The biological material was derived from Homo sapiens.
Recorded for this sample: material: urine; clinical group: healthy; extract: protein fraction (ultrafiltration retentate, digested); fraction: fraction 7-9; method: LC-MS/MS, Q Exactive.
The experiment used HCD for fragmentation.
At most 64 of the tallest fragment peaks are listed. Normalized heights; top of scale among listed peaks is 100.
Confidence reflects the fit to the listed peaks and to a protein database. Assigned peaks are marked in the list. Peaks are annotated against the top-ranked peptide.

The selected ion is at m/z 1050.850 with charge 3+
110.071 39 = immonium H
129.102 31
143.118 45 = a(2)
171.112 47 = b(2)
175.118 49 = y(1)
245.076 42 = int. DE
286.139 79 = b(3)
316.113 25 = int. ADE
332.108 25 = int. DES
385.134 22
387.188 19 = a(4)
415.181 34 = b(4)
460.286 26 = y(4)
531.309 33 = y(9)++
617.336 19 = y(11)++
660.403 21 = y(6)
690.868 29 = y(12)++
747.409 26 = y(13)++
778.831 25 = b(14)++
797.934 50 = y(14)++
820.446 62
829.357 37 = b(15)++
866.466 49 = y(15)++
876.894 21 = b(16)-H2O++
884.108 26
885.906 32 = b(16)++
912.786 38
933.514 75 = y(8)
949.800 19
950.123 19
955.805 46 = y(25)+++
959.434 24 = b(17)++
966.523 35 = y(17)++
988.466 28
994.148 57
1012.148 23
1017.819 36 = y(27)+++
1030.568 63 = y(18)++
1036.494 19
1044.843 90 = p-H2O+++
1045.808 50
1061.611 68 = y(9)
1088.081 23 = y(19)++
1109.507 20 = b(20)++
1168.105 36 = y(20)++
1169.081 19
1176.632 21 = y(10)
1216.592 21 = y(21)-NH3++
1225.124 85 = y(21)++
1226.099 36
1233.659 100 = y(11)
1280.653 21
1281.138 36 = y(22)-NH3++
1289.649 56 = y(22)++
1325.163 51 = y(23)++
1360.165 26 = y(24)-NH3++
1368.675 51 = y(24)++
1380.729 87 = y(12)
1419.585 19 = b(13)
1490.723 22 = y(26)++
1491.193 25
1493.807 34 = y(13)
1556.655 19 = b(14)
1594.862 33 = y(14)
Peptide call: VADESAENC[+57.0215]DKSLHTLFGDKLC[+57.0215]TVATLR (near certain, 99%)
Modified residues: carbamidomethylation on C9 and carbamidomethylation on C22 | Formula: C132H216N38O47S2 | Share of listed intensity explained: 80% | Source protein: Albumin (ALB, P02768) | Order not fixed by the main ion series: S12-L13, L21-C22, T23-V24, A25-L27